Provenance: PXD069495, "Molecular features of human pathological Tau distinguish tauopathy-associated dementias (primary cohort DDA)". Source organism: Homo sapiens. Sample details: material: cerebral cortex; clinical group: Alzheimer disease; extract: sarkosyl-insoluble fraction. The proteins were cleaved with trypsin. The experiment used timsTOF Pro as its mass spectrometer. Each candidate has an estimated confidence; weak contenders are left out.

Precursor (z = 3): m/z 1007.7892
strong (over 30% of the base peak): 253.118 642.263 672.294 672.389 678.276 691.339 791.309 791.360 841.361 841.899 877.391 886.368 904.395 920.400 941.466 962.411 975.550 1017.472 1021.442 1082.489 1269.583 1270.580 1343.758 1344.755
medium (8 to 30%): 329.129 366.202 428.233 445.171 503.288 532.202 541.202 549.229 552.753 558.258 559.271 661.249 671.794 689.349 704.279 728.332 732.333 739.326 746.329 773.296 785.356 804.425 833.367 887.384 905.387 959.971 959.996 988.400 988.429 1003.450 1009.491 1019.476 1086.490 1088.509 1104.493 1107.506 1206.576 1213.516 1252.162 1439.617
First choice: GFSQEELETC[Propionamide]MINQAPGC[Propionamide]PDYSILSF
Estimated confidence: fairly confident
Runners-up: none
Modifications: propionamide on C10 and propionamide on C18
Monoisotopic mass: 3020.3242 Da
Matched intensity: 32%
Source protein: 4-aminobutyrate aminotransferase, mitochondrial (ABAT, P80404)
Peptide ends: one end was not made by the enzyme
Order not shown by the fragments: G1-E5, C10-I12, N13-A15, P16-C18, P19-I23, S25-F26
Peak labels: y2 at 253.118, PGC[Propionamide] internal at 329.129, y3 at 366.202, b5-NH3 at 532.202, b5 at 549.229, b6-NH3 at 661.249, b6 at 678.276, PDYSIL internal at 689.349, b7 at 791.360, b8 at 920.400, y8 at 941.466, b9-H2O at 1003.450, b9 at 1021.442, y11 at 1269.583, y11 M+1 at 1270.580, b12 at 1439.617